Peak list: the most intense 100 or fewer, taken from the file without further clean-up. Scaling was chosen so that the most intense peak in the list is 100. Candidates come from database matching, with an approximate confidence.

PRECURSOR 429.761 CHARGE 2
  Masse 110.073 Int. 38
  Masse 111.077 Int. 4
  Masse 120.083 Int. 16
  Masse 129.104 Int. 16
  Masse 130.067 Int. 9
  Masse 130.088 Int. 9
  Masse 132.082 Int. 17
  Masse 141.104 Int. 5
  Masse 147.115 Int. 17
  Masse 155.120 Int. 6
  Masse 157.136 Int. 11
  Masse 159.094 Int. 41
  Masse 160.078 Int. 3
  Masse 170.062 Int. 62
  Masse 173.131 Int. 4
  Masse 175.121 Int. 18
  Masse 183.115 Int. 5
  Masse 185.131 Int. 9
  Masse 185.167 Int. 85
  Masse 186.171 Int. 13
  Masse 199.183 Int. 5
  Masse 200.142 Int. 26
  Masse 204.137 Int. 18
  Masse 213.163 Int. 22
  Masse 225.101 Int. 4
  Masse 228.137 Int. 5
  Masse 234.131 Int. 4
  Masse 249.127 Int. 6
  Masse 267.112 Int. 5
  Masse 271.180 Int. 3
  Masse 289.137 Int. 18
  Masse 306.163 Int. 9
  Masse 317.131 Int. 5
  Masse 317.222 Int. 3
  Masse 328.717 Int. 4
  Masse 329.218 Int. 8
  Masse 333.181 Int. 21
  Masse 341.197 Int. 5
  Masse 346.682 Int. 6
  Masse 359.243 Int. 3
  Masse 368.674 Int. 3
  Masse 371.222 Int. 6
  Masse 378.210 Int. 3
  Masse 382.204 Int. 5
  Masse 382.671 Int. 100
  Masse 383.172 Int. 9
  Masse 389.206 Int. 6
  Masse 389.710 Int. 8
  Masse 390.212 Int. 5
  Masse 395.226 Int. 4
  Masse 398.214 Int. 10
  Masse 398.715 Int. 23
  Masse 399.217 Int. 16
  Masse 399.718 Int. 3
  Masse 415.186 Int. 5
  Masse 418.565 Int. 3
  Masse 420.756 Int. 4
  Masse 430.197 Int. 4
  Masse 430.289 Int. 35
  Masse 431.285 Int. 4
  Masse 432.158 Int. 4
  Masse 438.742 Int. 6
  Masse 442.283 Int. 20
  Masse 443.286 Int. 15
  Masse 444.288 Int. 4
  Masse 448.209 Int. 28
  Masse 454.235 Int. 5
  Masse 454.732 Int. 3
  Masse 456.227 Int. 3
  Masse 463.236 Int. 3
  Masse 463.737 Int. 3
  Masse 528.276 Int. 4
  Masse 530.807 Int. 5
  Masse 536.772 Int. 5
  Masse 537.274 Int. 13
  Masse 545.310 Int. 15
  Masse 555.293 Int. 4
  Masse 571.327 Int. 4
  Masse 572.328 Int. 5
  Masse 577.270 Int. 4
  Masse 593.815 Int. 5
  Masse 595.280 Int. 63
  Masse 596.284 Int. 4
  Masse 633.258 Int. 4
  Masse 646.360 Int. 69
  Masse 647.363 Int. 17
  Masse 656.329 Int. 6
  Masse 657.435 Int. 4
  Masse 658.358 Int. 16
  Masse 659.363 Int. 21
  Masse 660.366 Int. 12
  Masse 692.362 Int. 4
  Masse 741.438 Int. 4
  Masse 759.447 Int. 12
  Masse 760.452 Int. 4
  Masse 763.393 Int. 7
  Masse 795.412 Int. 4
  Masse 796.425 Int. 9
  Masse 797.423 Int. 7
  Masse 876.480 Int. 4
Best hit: VLTDAAIR
Posterior probability: 0.98
PTMs: none; Formula: C37H67N11O12; Matched intensity: 22%; Bond coverage: 5 of 7; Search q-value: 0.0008
Fragment ions:
a2	185.167
y6	646.360
b2	213.163
y1	175.121
y6+i	647.363
y5	545.310
a2+i	186.171
y7	759.447
y7-H2O²⁺	371.222
y7-H2O	741.438
y7+i	760.452
prec-H2O²⁺	420.756
y2-NH3	271.180
y3	359.243

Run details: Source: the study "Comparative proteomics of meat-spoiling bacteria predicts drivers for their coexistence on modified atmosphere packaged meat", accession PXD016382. Cleaved with trypsin. Mass spectrometer: Q Exactive HF-X. Fragmentation method: HCD.